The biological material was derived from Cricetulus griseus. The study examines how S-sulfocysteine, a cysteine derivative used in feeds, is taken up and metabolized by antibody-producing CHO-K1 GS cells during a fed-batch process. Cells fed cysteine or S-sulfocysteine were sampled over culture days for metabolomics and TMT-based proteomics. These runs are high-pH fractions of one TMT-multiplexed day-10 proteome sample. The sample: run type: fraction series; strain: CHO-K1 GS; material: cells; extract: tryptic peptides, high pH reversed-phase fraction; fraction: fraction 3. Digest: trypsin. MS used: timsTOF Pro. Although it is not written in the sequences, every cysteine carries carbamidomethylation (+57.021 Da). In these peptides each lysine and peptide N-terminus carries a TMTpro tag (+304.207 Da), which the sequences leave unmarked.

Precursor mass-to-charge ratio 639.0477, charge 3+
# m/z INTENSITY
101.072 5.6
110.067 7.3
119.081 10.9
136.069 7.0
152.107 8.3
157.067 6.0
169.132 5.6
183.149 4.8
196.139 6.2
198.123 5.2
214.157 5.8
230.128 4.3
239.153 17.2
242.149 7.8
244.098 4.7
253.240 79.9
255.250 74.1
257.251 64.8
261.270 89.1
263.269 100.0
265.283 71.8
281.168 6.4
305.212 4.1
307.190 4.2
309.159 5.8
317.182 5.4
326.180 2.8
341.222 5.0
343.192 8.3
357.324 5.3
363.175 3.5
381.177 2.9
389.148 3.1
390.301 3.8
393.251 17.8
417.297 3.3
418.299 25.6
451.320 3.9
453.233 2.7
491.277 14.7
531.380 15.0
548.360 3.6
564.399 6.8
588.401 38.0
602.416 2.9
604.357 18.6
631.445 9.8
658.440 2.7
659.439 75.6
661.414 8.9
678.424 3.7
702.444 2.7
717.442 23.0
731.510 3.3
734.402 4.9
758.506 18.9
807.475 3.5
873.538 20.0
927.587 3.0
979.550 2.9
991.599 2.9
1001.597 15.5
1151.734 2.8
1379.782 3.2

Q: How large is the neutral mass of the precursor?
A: Using (m/z − 1.00728) × 3, the mass is 1914.121 Da.

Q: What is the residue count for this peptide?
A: Its length is 15 residues.

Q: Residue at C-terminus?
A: Leucine or isoleucine (L/I).

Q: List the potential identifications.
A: IIGAVDQIQLTQAQL (0.99)

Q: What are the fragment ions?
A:
| m/z | ion |
|---|---|
| 418.299 | b1 |
| 531.380 | b2 |
| 588.401 | b3 |
| 659.439 | b4 |
| 758.506 | b5 |
| 873.538 | b6 |
| 1001.597 | b7 |
| 242.149 | y2-H2O |
| 390.301 | a1 |
| 631.445 | a4 |
| 101.072 | imm Q |
| 305.212 | intact tag |